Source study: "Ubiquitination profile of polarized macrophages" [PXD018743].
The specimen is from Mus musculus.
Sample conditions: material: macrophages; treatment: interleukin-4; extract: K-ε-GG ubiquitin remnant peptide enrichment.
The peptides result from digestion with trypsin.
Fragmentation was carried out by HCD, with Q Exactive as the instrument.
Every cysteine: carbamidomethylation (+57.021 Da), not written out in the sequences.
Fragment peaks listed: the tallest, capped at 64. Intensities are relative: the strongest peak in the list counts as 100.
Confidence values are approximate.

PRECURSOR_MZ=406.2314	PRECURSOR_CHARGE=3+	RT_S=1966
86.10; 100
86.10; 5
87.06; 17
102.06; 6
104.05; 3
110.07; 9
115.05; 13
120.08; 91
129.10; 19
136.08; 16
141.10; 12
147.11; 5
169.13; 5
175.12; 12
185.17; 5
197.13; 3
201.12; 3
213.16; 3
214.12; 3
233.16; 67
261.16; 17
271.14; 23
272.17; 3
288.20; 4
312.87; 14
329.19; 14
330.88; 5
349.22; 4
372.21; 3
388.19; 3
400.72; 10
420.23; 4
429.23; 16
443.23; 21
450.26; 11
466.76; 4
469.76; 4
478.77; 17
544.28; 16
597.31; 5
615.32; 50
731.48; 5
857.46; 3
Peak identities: 86.10 = imm. L/I | 87.06 = imm. N | 120.08 = imm. F | 175.12 = y1 | 185.17 = internal IV-28 | 213.16 = internal IV | 233.16 = a2 | 261.16 = b2 | 272.17 = y2 | 329.19 = y3 | 420.23 = y7-18^2 | 429.23 = y7^2 | 443.23 = y4 | 469.76 = y8-18^2 | 478.77 = y8^2 | 544.28 = y5 | 597.31 = y6-18 | 615.32 = y6 | 857.46 = y7
Putative peptide: FIVK[+114.0429]ATNGPR
Confidence: 0.99
Modified residues: a diglycine remnant of ubiquitin on K4; Formula: C54H89N17O15; Calculated mass: 1215.6724 Da; Precursor error: -0.0 ppm; Cleavages seen: 8 of 9; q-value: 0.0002; Source protein: 26S proteasome regulatory subunit 10B (Psmc6, P62334)